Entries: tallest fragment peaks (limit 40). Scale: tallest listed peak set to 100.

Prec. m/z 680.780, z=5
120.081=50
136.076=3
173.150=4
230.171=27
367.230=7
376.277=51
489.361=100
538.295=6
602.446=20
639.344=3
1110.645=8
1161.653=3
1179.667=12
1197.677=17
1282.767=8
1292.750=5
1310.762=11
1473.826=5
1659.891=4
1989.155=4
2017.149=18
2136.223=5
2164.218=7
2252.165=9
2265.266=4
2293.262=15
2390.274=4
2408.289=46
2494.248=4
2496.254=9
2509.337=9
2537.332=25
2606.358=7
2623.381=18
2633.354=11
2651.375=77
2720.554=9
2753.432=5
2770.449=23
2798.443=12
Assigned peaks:
120.081	F immonium
136.076	Y immonium
230.171	whole tag
367.230	b1
376.277	y1
489.361	y2
538.295	b3
602.446	y3
639.344	b4
1110.645	b7
1179.667	b8-H2O
1197.677	b8
1282.767	a9
1292.750	b9-H2O
1310.762	b9
1473.826	b10
1659.891	b12
1989.155	a13
2017.149	b13
2136.223	a14
2164.218	b14
2265.266	a15
2293.262	b15
2390.274	b16-H2O
2408.289	b16
2509.337	a17
2537.332	b17
2623.381	a18
2633.354	b18-H2O
2651.375	b18
2770.449	a19
2798.443	b19
Suggested sequence: (+229.16)-HNGTGGK(+229.16)SIYGEK(+229.16)FEDENFILK(+229.16) (0.99)
PTMs: a TMT 6/10/11-plex tag on the N-terminus, a TMT 6/10/11-plex tag on K7, a TMT 6/10/11-plex tag on K13 and a TMT 6/10/11-plex tag on K22 | Elemental formula: C143[13C]16H247N33[15N]4O44 | Monoisotopic mass: 3398.8646 Da | Matched intensity: 92% | Bond coverage: 17 of 21 | Protein: Peptidyl-prolyl cis-trans isomerase A (PPIA, P62937) | Residues: 70-91 | Taxon: Homo sapiens | Neutral mass: 3398.864 Da | Order not fixed by the main ion series: N2-G3, G5-K7, G11-E12

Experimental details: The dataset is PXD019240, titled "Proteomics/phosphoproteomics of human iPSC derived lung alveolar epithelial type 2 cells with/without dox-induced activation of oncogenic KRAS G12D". The sample was prepared from Homo sapiens. Sample details: strain: iPSC line with NKX2-1 GFP and SFTPC tdTomato reporters; material: iPSC-derived alveolar epithelial type 2 cells; genotype: doxycycline-inducible KRAS G12D in AAVS1; extract: whole proteome; tmt mix: doxycycline vs vehicle. Proteins were subjected to digestion with trypsin. The measurements were made on Q Exactive HF-X. Fragment m/z values are singly charged equivalents where a charge could be assigned, and as recorded otherwise.